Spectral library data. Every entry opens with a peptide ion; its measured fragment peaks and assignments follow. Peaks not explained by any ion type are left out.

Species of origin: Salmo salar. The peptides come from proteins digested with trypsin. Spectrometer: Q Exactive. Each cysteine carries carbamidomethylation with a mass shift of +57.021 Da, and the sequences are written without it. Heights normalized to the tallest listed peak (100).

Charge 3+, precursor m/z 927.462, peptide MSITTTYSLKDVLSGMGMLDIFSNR
175.12 15 y1
219.08 21 b2
289.16 8 y2
314.16 22 b3-H2O
376.19 26 y3
433.21 10 b4
456.28 5 int(LKDV)
506.24 12 y4-NH3
516.25 4 b5-H2O
523.26 50 y4
617.30 4 b6-H2O
636.35 83 y5
734.35 10 y6-NH3
751.37 93 y6
864.46 71 y7
995.50 28 y8
1035.49 5 y9-NH3
1052.52 100 y9
1183.56 21 y10
1225.10 8 y22 2+
1240.59 35 y11
1327.61 53 y12
1340.68 8 b12
1440.70 25 y13
1539.76 5 y14
1654.80 17 y15
Reliability: firm, 99%